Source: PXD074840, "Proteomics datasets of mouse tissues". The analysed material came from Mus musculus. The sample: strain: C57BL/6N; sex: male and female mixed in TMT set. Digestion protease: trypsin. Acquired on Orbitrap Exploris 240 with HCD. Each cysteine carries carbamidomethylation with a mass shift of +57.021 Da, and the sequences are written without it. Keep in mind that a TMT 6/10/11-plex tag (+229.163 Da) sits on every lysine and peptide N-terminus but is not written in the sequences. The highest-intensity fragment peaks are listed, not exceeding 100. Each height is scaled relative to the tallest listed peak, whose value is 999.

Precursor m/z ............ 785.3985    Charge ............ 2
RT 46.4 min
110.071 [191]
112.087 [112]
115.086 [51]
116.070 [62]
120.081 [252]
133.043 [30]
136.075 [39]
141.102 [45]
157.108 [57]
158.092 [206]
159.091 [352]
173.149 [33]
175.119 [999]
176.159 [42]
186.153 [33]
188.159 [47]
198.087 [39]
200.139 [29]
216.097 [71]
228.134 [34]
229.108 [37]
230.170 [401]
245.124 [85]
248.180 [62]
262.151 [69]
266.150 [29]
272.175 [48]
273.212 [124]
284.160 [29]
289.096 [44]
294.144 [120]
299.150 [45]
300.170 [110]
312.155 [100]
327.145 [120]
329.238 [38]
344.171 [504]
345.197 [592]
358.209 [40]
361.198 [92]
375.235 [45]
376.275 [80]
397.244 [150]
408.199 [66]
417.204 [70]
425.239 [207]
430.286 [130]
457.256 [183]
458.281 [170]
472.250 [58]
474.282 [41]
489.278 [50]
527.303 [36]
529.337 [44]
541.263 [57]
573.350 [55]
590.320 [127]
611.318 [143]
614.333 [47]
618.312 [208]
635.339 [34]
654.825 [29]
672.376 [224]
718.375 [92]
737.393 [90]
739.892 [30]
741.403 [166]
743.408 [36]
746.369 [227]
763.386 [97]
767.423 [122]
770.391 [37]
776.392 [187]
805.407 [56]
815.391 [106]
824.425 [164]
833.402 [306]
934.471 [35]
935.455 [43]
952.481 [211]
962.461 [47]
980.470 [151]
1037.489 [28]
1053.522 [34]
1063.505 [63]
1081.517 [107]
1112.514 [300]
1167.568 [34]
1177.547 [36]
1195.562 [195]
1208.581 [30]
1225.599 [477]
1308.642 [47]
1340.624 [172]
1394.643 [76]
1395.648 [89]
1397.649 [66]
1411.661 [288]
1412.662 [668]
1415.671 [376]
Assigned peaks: 175.119 -> y1 +R, 262.151 -> y2 +S, 375.235 -> y3 +L, 489.278 -> y4 +N, 590.320 -> y5 +T, 737.393 -> y6 +F, 824.425 -> y7 +S, 952.481 -> y8 +Q, 1112.514 -> y9 +C, 1225.599 -> y10 +I, 345.197 -> b1 +D, 458.281 -> b2 +I, 618.312 -> b3 +C, 746.369 -> b4 +Q, 833.402 -> b5 +S, 980.470 -> b6 +F, 1081.517 -> b7 +T, 1195.562 -> b8 +N, 1308.642 -> b9 +L, 157.108 -> y1-H2O, 158.092 -> y1-NH3, 245.124 -> y2-NH3, 358.209 -> y3-NH3, 472.250 -> y4-NH3, 934.471 -> y8-H2O, 935.455 -> y8-NH3, 1208.581 -> y10-NH3, 815.391 -> b5-H2O, 962.461 -> b6-H2O, 1063.505 -> b7-H2O, 1177.547 -> b8-H2O, 430.286 -> a2, 718.375 -> a4, 805.407 -> a5, 1053.522 -> a7, 1167.568 -> a8, 776.392 -> parent-H2O++, 198.087 -> internal-QS-H2O, 200.139 -> internal-NL-CO, 216.097 -> internal-QS, 228.134 -> internal-NL, 289.096 -> internal-CQ, 112.087 -> imm R-NH3, 120.081 -> imm F, 133.043 -> imm C(cam), 230.170 -> whole tag
Best match: DICQSFTNLSR, 99%
Mods: only the fixed ones
Chemical formula: C63[13C]4H109N18[15N]O22S
Calculated mass: 1568.7820 Da
Matched intensity: 53%
Taxon: Mus musculus